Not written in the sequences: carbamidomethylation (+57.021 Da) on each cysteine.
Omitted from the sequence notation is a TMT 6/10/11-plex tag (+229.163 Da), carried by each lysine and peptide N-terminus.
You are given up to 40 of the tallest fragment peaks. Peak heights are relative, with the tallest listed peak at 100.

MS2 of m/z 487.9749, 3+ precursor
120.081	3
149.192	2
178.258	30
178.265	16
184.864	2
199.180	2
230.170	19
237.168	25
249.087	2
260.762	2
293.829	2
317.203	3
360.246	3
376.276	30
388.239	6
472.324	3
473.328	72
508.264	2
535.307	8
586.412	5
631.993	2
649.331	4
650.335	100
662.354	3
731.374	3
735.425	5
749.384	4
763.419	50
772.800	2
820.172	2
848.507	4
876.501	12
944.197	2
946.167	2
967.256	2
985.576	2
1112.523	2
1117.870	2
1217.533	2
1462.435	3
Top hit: SAFDLLLPK (confidence 99%)
Elemental formula: C64[13C]8H118N12[15N]2O17
Calculated mass: 1460.9008 Da
Share of listed intensity explained: 77%
Bonds covered: 8 of 8
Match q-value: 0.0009
Matched peaks:
120.081,imm F
230.170,whole tag
237.168,y2 2+
317.203,b1
360.246,a2
376.276,y1
388.239,b2
473.328,y2
535.307,b3
586.412,y3
650.335,b4
735.425,a5
763.419,b5
848.507,a6
876.501,b6

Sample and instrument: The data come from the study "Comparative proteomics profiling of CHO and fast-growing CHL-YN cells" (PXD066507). Sample organism: Cricetulus griseus. Conditions of this sample: tmt channels: CHO-K1-IgG cells, CHL-YN-IgG cells, lung tissue (triplicates); fraction: 23. Proteolysis was carried out with trypsin. The instrument in this experiment was Orbitrap Fusion Lumos; ions were fragmented by HCD.